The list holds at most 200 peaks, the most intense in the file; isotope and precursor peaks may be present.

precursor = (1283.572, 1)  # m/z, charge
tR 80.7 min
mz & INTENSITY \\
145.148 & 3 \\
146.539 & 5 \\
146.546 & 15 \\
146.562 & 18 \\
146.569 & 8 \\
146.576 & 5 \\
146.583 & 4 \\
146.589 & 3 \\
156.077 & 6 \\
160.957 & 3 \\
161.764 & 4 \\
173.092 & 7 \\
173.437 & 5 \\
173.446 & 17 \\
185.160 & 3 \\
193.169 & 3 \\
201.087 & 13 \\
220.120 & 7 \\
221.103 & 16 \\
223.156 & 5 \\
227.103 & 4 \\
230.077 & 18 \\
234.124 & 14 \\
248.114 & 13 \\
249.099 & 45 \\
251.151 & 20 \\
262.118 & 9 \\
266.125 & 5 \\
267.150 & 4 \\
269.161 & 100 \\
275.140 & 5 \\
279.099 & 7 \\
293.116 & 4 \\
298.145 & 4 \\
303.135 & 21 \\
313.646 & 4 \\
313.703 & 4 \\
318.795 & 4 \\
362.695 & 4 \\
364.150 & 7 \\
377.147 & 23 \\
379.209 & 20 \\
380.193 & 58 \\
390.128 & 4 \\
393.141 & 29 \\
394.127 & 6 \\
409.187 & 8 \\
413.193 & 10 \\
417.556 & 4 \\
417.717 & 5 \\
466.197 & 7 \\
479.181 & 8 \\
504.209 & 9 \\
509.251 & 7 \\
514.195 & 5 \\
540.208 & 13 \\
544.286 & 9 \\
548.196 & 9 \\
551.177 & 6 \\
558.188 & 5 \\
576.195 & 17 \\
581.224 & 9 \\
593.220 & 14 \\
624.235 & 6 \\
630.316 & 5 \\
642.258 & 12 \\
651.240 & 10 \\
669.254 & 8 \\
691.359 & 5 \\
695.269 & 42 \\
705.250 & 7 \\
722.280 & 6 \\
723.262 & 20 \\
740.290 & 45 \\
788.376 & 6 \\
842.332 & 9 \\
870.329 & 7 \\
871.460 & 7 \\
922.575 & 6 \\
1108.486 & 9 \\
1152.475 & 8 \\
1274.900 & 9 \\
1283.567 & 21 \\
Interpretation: AEYDNFFQHL
Certainty: confident
Chemical formula: C60H78N14O18
Calculated mass: 1282.5619 Da
Explained intensity: 43%
Backbone bonds with an ion: 7 of 9
Source protein: CLIP-associating protein 1 (CLASP1, Q7Z460)
Position in protein: 357-366
Protein's organism: Homo sapiens
Measured neutral mass: 1282.565 Da
Residues the ladder does not order: A1-E2, F7-Q8
Fragment annotation: a2 173.09, b2 201.09, y2-H2O 251.15, y2 269.16, b3 364.15, internal DNF 377.15, y3-H2O 379.21, internal YDN 393.14, internal NFF 409.19, internal FQH 413.19, b4 479.18, internal YDNF 540.21, y4 544.29, b5-NH3 576.20, b5 593.22, y5 691.36, b6-H2O 722.28, b6-NH3 723.26, b6 740.29, y6-NH3 788.38, b7-NH3 870.33, b9 1152.48, p 1283.57

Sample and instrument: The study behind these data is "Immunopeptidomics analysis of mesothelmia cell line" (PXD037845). The sample material stems from Homo sapiens. A protease was not used on the sample before the peptides were measured. Data acquired on Orbitrap Fusion.